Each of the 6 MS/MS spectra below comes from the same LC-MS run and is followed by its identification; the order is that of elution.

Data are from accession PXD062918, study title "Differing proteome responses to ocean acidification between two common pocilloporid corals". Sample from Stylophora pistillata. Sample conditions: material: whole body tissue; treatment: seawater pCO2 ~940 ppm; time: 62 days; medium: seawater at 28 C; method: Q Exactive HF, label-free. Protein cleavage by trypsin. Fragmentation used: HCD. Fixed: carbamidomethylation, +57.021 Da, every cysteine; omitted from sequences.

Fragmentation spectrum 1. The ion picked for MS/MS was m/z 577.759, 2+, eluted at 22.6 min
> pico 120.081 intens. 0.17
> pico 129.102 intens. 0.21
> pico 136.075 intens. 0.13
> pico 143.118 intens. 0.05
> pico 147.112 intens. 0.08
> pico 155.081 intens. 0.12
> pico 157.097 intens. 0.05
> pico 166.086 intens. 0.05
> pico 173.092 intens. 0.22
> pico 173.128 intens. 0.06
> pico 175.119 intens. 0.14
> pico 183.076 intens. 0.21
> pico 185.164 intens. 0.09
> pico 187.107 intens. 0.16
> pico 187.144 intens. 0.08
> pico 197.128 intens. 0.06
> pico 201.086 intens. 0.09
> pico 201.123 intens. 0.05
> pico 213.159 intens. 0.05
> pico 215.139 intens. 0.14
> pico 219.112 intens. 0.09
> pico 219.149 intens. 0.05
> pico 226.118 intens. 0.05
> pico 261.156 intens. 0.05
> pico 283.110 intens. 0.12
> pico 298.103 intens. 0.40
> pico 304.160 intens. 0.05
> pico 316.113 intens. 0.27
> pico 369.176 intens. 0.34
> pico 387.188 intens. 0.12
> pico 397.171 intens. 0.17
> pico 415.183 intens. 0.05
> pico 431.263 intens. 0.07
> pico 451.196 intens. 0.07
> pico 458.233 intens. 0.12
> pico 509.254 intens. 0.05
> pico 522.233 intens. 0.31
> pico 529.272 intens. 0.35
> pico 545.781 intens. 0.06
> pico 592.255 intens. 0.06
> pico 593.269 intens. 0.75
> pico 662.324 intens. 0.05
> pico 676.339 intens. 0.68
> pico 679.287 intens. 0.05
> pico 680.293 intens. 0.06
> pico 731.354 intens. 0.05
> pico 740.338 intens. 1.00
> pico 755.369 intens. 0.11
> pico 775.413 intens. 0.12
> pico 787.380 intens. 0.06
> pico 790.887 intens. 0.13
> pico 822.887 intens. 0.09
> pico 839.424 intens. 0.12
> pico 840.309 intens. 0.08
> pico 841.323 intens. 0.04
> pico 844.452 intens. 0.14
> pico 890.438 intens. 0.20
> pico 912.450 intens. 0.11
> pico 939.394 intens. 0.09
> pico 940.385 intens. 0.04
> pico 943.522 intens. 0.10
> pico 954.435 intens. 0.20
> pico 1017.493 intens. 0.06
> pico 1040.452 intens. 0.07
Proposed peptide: EADVFAAM[Oxidation]ER 0.99
Theoretical neutral mass: 1153.5074 Da
Bonds covered: 8 of 9
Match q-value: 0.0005
Measured neutral mass: 1153.503 Da
Identified fragments:
120.08	imm F
173.09	a2
175.12	y1
183.08	b2-H2O
201.09	b2
219.11	int FA
298.10	b3-H2O
304.16	y2
316.11	b3
387.19	a4
397.17	b4-H2O
415.18	b4
451.20	y3
458.23	y4-CH4SO
522.23	y4
529.27	y5-CH4SO
593.27	y5
676.34	y6-CH4SO
740.34	y6
775.41	y7-CH4SO
890.44	y8-CH4SO
954.44	y8

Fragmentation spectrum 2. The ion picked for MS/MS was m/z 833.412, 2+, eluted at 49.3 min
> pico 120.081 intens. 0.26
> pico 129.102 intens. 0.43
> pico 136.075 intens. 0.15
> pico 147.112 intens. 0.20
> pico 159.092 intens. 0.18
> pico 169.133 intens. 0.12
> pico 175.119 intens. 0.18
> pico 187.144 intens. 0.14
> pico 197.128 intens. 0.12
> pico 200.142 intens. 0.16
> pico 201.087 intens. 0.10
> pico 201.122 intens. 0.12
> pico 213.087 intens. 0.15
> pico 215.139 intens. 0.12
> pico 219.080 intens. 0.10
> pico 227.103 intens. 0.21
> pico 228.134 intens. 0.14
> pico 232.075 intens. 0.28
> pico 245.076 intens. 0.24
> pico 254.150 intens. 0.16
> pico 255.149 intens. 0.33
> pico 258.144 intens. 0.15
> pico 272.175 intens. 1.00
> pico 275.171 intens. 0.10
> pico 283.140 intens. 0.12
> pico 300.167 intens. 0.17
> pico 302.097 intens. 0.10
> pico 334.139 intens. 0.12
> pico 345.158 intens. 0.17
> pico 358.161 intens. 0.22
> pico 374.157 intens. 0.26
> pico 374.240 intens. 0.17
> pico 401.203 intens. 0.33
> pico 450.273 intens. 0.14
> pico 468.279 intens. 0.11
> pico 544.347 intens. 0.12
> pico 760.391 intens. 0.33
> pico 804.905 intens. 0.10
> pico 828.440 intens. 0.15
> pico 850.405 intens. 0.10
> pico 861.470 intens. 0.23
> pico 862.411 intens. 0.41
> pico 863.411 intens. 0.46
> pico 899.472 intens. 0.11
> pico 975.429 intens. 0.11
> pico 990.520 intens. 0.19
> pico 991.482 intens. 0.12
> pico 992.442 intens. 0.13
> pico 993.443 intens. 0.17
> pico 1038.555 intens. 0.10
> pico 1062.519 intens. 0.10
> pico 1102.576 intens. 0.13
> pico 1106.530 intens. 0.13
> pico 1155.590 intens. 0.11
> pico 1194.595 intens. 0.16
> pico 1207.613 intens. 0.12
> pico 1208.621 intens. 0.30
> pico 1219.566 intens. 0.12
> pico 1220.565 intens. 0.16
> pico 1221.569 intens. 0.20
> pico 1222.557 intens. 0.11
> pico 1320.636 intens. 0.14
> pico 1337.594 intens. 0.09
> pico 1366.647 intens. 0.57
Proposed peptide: WIGDGFETTDAVVQK 0.99
Theoretical neutral mass: 1664.8046 Da
Bonds covered: 8 of 14
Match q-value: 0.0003
Measured neutral mass: 1664.809 Da
Identified fragments:
120.08	imm F
129.10	y1-H2O
147.11	y1
159.09	imm W
258.14	y2-NH3
272.18	a2
275.17	y2
300.17	b2
334.14	int GFE
374.24	y3
544.35	y5
861.47	y8
990.52	y9
1194.60	y11
1366.65	y13

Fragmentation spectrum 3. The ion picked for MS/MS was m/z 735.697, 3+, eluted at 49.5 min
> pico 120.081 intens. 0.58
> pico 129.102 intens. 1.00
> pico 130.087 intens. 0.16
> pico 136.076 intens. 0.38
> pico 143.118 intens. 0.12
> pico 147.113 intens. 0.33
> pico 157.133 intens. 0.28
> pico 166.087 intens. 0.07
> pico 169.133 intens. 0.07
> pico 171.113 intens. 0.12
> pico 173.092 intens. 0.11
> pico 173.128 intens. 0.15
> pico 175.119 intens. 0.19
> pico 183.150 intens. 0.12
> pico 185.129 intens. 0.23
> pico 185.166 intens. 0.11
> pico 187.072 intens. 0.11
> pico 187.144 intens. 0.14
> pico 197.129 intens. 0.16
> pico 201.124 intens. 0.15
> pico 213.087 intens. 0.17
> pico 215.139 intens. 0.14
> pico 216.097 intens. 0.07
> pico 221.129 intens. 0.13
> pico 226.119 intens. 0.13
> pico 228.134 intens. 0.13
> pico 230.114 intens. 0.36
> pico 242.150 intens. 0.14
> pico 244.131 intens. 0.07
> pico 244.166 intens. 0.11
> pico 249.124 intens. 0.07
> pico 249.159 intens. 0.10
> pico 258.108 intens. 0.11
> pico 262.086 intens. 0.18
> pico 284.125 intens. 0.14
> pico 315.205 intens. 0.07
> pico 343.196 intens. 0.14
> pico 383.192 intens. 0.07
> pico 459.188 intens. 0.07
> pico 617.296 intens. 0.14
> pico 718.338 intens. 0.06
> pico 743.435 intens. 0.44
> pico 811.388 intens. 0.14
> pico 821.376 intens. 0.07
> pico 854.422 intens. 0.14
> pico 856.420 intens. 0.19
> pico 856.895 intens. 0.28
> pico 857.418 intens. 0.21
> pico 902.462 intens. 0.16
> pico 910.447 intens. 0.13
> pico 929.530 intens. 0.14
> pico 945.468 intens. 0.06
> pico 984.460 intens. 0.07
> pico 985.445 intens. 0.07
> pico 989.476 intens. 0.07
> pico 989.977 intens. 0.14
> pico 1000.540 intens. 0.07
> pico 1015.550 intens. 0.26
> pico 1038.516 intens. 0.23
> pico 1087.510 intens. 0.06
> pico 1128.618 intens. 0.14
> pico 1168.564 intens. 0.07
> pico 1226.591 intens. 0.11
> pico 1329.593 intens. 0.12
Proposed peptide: ITGTHTEINAEGAVEM[Oxidation]LTSSK 0.90
Theoretical neutral mass: 2204.0631 Da
Bonds covered: 5 of 20
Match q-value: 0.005
Measured neutral mass: 2204.069 Da
Identified fragments:
129.10	y1-H2O
130.09	y1-NH3
147.11	y1
187.14	a2
197.13	b2-H2O
215.14	b2
244.17	a3
811.39	y7
910.45	y8
1038.52	b10

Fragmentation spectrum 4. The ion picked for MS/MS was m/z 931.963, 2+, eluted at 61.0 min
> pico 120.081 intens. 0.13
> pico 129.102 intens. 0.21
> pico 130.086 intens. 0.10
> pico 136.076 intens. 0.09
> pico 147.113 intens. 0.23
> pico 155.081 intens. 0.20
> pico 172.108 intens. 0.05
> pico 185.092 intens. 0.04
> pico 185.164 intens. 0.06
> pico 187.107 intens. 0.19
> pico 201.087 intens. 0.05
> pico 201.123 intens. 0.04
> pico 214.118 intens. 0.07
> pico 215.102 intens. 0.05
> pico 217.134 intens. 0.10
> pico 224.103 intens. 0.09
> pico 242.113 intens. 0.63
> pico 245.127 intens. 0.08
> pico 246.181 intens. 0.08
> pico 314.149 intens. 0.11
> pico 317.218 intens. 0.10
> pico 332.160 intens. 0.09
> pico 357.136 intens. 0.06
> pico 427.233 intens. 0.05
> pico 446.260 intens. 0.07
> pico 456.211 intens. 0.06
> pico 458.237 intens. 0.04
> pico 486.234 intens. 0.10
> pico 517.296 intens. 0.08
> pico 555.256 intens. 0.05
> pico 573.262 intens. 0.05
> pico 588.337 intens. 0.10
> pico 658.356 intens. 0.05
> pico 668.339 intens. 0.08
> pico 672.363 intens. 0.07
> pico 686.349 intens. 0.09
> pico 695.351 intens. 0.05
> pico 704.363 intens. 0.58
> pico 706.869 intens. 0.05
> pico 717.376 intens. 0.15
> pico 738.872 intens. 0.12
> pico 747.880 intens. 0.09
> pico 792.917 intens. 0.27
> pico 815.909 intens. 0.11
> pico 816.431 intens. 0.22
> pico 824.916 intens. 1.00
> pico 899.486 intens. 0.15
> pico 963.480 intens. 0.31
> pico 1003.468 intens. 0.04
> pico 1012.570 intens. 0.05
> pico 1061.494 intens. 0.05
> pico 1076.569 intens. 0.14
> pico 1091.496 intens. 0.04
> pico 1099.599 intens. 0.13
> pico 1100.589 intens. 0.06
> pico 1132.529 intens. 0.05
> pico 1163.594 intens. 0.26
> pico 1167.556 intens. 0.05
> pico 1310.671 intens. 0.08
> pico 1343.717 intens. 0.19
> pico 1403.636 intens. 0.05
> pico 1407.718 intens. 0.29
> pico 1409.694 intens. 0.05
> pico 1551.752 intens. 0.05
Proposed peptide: DVPGSPFSIM[Oxidation]VEAAEAVK 0.99
Theoretical neutral mass: 1861.9132 Da
Bonds covered: 14 of 17
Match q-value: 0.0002
Measured neutral mass: 1861.911 Da
Identified fragments:
120.08	imm F
129.10	y1-H2O
130.09	y1-NH3
147.11	y1
155.08	int PG
185.09	int SP
187.11	a2
201.09	int EA
201.12	int SI
215.10	b2
217.13	int PF-CO
224.10	int PGS-H2O
242.11	int PGS
245.13	int PF
246.18	y2
314.15	int SPF-H2O
317.22	y3
332.16	int SPF
446.26	y4
456.21	b5
486.23	int PGSPF
517.30	y5
573.26	int PGSPFS
588.34	y6
672.36	y13-CH4SO++
695.35	y13-H2O++
704.36	y13++
717.38	y7
738.87	y14-H2O++
747.88	y14++
792.92	y16-CH4SO++
815.91	y16-H2O++
824.92	y16++
899.49	y9-CH4SO
963.48	y9
1012.57	y10-CH4SO
1076.57	y10
1099.60	y11-CH4SO
1163.59	y11
1310.67	y12
1343.72	y13-CH4SO
1407.72	y13

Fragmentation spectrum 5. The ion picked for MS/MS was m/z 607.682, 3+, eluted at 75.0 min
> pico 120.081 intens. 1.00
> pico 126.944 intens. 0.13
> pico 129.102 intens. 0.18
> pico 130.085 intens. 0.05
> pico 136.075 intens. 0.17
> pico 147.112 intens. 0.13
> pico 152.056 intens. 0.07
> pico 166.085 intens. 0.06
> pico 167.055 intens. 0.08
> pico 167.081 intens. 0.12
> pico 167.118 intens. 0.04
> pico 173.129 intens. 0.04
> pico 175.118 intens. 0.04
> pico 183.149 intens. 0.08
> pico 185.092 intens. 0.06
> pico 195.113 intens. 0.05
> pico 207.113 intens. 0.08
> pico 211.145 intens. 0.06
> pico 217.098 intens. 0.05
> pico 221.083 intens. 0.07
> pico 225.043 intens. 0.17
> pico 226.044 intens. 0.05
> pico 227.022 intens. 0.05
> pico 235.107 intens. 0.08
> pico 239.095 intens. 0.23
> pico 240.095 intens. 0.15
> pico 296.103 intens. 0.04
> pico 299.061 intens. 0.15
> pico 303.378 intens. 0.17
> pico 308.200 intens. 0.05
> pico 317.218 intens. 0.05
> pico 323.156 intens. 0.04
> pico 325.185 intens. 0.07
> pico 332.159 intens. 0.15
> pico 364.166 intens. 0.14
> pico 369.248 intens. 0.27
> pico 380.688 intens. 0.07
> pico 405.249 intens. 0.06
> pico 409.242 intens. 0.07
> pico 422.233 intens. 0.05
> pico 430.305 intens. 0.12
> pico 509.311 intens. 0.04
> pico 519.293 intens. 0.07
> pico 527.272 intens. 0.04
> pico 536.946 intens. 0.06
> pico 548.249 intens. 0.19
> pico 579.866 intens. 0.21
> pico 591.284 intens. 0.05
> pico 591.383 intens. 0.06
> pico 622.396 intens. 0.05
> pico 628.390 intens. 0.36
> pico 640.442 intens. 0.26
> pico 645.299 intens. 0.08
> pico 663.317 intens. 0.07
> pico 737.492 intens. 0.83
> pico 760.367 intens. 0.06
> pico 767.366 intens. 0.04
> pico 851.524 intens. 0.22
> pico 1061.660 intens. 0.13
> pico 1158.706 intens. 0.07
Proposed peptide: FSFPSPPPLNPPILGLK 0.99
Theoretical neutral mass: 1820.0236 Da
Bonds covered: 10 of 16
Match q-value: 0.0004
Measured neutral mass: 1820.024 Da
Identified fragments:
120.08	imm F
129.10	y1-H2O
130.09	y1-NH3
147.11	y1
167.08	int PS-H2O
167.12	int PP-CO
183.15	int PL-CO
185.09	int PS
195.11	int PP
207.11	a2
211.15	int PL
217.10	b2-H2O
235.11	b2
317.22	y3
325.19	int PLN
332.16	int SFP
364.17	b3-H2O
369.25	y7++
405.25	int PPPL
430.31	y4
519.29	int PPPLN
548.25	b5-H2O
579.87	y11++
591.38	int PPILGL
628.39	y12++
640.44	y6
645.30	b6-H2O
663.32	b6
737.49	y7
760.37	b7
851.52	y8
1061.66	y10
1158.71	y11

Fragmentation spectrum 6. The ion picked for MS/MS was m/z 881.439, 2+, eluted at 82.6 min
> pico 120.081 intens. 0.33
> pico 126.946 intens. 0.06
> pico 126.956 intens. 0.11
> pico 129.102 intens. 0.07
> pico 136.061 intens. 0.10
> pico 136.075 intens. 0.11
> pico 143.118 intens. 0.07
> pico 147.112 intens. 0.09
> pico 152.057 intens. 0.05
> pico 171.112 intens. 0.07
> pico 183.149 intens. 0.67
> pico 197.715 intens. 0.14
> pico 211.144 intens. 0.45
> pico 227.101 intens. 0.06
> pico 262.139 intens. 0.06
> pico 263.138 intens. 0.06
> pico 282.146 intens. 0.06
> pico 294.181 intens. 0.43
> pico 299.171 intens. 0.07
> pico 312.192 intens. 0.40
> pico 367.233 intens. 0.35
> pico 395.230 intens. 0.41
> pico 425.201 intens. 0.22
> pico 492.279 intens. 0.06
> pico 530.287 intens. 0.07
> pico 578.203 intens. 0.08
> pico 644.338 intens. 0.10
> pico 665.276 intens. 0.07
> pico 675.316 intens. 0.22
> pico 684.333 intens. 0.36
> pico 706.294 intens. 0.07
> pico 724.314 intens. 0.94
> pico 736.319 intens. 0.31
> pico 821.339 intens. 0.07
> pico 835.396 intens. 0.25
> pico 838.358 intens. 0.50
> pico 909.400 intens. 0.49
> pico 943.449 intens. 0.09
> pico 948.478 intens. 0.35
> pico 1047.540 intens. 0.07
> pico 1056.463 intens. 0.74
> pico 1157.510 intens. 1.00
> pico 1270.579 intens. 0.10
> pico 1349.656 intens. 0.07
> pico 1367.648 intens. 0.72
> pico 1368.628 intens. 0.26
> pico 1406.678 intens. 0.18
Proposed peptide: [Gln->pyro-Glu]-QGLLPLTFANPSDYDK 0.99
Theoretical neutral mass: 1760.8621 Da
Bonds covered: 11 of 15
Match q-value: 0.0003
Measured neutral mass: 1760.863 Da
Identified fragments:
120.08	imm F
129.10	y1-H2O
136.08	imm Y
143.12	int GL-CO
147.11	y1
171.11	int GL
183.15	int LP-CO
211.14	int LP
262.14	y2
282.15	b3
294.18	int PLT-H2O
312.19	int PLT
367.23	a4
395.23	b4
425.20	y3
492.28	b5
644.34	int PLTFAN
675.32	y12-H2O++
684.33	y12++
706.29	y6-H2O
724.31	y6
821.34	y7-NH3
838.36	y7
909.40	y8
1056.46	y9
1157.51	y10
1270.58	y11
1349.66	y12-H2O
1367.65	y12